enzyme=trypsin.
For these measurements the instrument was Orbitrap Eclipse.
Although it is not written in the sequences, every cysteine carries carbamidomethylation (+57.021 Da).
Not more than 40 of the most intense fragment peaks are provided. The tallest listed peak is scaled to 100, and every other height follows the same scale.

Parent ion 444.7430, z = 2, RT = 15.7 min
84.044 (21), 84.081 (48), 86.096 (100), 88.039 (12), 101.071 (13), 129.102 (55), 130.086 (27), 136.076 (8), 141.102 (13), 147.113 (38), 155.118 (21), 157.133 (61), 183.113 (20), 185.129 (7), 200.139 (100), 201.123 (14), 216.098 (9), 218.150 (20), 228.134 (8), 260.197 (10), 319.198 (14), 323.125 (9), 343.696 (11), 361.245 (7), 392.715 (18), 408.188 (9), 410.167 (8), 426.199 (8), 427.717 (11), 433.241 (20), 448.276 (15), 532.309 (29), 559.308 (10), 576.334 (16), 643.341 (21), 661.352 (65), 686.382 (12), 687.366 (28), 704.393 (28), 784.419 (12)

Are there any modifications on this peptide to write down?
No reportable modification.

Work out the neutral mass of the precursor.
Subtract 1.00728 from the m/z and multiply the result by 2: 887.471 Da.

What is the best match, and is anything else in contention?
NIEVNTAK
Probability: 99%

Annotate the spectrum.
200.139 = a2, 86.096 = imm(L/I), 661.352 = y6, 129.102 = y1-H2O, 84.081 = imm(K-NH3), 147.113 = y1, 532.309 = y5, 130.086 = y1-NH3, 643.341 = y6-H2O, 84.044 = imm(E-H2O), 218.150 = y2, 433.241 = y4, 319.198 = y3, 201.123 = y2-NH3, 216.098 = internal NT, 228.134 = b2

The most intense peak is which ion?
The ion observed at m/z 200.139 is a2. It represents the first 2 residues (NI), charge 1+, minus CO.

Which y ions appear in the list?
y1, y2, y3, y4, y5 and y6.

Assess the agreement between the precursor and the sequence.
Against the calculated m/z of 444.7429, the error is +0.2 ppm.